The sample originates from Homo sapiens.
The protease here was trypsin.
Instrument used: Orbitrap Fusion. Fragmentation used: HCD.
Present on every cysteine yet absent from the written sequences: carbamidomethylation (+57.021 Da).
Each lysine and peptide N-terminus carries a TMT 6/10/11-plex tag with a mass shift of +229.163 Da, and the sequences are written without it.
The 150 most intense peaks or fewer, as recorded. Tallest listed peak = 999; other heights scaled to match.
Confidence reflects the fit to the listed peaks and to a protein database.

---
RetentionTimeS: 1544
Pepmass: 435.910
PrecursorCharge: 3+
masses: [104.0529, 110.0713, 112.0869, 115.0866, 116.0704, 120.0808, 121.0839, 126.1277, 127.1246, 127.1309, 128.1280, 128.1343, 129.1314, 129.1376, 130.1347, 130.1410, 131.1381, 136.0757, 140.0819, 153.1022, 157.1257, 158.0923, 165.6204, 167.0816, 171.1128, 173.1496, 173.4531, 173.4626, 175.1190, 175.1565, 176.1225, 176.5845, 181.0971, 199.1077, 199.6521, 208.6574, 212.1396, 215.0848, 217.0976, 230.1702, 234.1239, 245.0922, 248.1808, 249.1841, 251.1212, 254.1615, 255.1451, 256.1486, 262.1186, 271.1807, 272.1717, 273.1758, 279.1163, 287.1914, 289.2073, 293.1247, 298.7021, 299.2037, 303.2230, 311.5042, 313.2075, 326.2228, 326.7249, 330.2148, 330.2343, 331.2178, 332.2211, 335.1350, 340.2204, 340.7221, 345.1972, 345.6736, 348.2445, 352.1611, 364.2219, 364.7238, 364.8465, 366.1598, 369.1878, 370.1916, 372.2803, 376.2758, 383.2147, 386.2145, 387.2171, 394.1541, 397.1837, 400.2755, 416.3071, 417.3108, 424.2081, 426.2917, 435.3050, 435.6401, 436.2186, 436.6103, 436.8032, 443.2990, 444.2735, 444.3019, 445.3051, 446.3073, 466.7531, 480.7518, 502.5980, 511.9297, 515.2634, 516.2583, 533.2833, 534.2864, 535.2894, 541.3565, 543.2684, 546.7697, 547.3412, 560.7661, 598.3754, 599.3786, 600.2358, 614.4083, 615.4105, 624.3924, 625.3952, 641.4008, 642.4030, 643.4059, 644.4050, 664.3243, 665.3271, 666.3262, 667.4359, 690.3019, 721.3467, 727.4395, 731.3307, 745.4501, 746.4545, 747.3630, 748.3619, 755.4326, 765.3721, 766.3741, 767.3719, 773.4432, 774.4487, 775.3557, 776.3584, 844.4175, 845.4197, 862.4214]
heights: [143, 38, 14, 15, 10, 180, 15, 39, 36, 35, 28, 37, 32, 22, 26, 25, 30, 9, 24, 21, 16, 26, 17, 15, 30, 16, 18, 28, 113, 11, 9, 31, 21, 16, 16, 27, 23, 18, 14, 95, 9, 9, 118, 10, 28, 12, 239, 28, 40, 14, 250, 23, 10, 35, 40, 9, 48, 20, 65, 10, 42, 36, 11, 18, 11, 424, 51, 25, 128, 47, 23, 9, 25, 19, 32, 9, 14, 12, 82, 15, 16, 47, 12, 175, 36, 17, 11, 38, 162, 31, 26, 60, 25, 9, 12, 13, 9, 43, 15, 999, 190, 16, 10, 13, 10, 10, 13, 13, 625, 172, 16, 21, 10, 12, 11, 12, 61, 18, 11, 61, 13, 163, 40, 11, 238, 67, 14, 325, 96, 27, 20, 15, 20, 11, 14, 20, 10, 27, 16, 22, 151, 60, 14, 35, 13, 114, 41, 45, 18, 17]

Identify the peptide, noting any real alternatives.
TIPTMFNPR (confidence 0.99)

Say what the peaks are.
[(175.1190, "y1 +R"), (272.1717, "y2 +P"), (386.2145, "y3 +N"), (533.2833, "y4 +F"), (664.3243, "y5 +M"), (765.3721, "y6 +T"), (862.4214, "y7 +P"), (331.2178, "b1 +T"), (444.3019, "b2 +I"), (541.3565, "b3 +P"), (642.4030, "b4 +T"), (773.4432, "b5 +M"), (158.0923, "y1-NH3"), (254.1615, "y2-H2O"), (255.1451, "y2-NH3"), (369.1878, "y3-NH3"), (516.2583, "y4-NH3"), (747.3630, "y6-H2O"), (844.4175, "y7-H2O"), (426.2917, "b2-H2O"), (624.3924, "b4-H2O"), (755.4326, "b5-H2O"), (303.2230, "a1"), (416.3071, "a2"), (614.4083, "a4"), (745.4501, "a5"), (171.1128, "PT-CO internal"), (181.0971, "PT-H2O internal"), (199.1077, "PT internal"), (234.1239, "FN-CO internal"), (251.1212, "MF-CO internal"), (262.1186, "FN internal"), (279.1163, "MF internal"), (104.0529, "imm M"), (112.0869, "imm R-NH3"), (120.0808, "imm F"), (230.1702, "intact tag"), (126.1277, "tag reporter"), (127.1246, "tag reporter"), (127.1309, "tag reporter"), (128.1280, "tag reporter"), (128.1343, "tag reporter"), (129.1314, "tag reporter"), (129.1376, "tag reporter"), (130.1347, "tag reporter"), (130.1410, "tag reporter"), (131.1381, "tag reporter"), (121.0839, "imm F M+1"), (176.1225, "y1 M+1"), (256.1486, "y2-NH3 M+1"), (273.1758, "y2 M+1"), (332.2211, "b1 M+1"), (370.1916, "y3-NH3 M+1"), (387.2171, "y3 M+1"), (417.3108, "a2 M+1"), (445.3051, "b2 M+1"), (446.3073, "b2 M+2"), (534.2864, "y4 M+1"), (535.2894, "y4 M+2"), (615.4105, "a4 M+1"), (625.3952, "b4-H2O M+1"), (643.4059, "b4 M+1"), (644.4050, "b4 M+2"), (665.3271, "y5 M+1"), (666.3262, "y5 M+2"), (746.4545, "a5 M+1"), (748.3619, "y6-H2O M+1"), (766.3741, "y6 M+1"), (767.3719, "y6 M+2"), (774.4487, "b5 M+1"), (845.4197, "y7-H2O M+1")]

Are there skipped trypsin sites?
Missed cleavages: none.